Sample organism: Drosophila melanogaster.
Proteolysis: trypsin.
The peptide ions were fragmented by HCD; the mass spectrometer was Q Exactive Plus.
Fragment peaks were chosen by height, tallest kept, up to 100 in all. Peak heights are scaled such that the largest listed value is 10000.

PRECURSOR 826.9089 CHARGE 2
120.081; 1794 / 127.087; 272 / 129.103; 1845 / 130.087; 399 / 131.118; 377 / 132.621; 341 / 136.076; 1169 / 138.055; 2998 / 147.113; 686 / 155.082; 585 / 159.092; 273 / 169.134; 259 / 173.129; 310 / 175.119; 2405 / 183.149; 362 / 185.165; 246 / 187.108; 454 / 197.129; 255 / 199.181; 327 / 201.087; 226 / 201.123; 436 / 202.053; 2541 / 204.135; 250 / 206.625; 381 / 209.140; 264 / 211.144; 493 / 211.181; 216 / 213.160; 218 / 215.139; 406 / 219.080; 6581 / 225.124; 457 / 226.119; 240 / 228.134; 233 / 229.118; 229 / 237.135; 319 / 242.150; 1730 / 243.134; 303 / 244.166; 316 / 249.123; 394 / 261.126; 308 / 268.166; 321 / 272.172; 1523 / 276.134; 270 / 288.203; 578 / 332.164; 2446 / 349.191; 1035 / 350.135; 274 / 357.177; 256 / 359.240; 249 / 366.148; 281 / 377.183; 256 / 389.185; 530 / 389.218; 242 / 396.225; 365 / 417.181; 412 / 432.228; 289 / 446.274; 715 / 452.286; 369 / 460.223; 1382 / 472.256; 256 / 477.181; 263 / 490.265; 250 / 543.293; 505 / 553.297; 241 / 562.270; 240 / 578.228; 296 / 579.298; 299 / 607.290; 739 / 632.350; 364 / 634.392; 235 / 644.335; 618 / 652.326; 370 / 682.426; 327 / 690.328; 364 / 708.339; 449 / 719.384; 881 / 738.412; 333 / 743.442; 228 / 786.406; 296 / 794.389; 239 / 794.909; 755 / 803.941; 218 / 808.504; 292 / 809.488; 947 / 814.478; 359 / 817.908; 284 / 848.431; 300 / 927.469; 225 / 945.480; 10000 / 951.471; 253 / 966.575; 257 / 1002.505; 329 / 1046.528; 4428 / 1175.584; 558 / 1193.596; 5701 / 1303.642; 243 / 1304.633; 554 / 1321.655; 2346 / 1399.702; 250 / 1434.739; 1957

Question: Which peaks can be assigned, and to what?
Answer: 175.12 -> y1 +R; 288.20 -> y2 +I; 359.24 -> y3 +A; 446.27 -> y4 +S; 632.35 -> y5 +W; 719.38 -> y6 +S; 848.43 -> y7 +E; 945.48 -> y8 +P; 1046.53 -> y9 +T; 1193.60 -> y10 +F; 1321.66 -> y11 +Q; 1434.74 -> y12 +L; 219.08 -> b2 +AM(ox); 332.16 -> b3 +L; 460.22 -> b4 +Q; 607.29 -> b5 +F; 708.34 -> b6 +T; 927.47 -> y8-H2O; 1175.58 -> y10-H2O; 1303.64 -> y11-H2O; 1304.63 -> y11-NH3; 652.33 -> y11-H2O++; 155.08 -> b2-CH4SO; 268.17 -> b3-CH4SO; 396.23 -> b4-CH4SO; 543.29 -> b5-CH4SO; 690.33 -> b6-H2O; 432.23 -> a4; 579.30 -> a5; 794.91 -> parent-CH4SO++; 817.91 -> parent-H2O++; 242.15 -> internal-LQ; 249.12 -> internal-FT; 261.13 -> internal-M(ox)L; 276.13 -> internal-QF; 377.18 -> internal-QFT; 389.19 -> internal-M(ox)LQ; 389.22 -> internal-LQF; 490.27 -> internal-LQFT; 120.08 -> imm F; 159.09 -> imm W

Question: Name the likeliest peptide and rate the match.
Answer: AM(ox)LQFTPESWSAIR
ID confidence: confident, 99%

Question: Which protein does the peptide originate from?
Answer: Phosphatidylserine synthase (Pss, Q9VPD3), residues 316 to 329.

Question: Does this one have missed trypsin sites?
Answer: No missed sites.

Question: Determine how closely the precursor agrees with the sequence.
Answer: Against the calculated m/z of 826.9087, the error is +0.3 ppm.